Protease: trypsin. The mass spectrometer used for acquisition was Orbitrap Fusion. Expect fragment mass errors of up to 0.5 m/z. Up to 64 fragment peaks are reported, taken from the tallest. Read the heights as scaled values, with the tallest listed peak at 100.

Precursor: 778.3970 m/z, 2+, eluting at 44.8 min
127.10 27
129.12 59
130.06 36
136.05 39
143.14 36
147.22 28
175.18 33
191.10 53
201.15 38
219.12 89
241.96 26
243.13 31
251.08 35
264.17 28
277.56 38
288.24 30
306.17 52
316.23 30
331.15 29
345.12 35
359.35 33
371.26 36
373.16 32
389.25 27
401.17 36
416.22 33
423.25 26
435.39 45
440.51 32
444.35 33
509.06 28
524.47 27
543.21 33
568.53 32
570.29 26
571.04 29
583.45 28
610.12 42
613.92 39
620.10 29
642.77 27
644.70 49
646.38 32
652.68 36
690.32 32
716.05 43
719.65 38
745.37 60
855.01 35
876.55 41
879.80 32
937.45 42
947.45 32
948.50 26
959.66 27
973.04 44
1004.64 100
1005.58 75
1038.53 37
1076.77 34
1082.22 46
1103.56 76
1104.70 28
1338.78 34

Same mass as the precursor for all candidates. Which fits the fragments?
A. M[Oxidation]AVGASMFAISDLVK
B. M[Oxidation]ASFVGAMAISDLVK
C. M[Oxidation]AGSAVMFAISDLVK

M[Oxidation]ASFVGAMAISDLVK, choice B.

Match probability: 0.99
Annotated peaks: y1-H2O+ 129.12, y1+ 147.22, a2+ 191.10, b2-H2O+ 201.15, b2+ 219.12, b3-H2O+ 288.24, b3+ 306.17, y3+ 359.35, a5+ 524.47, y7+ 745.37, y8+ 876.55, y9+ 947.45, y10+ 1004.64, y10+ M+1 1005.58, y11+ 1103.56, y11+ M+1 1104.70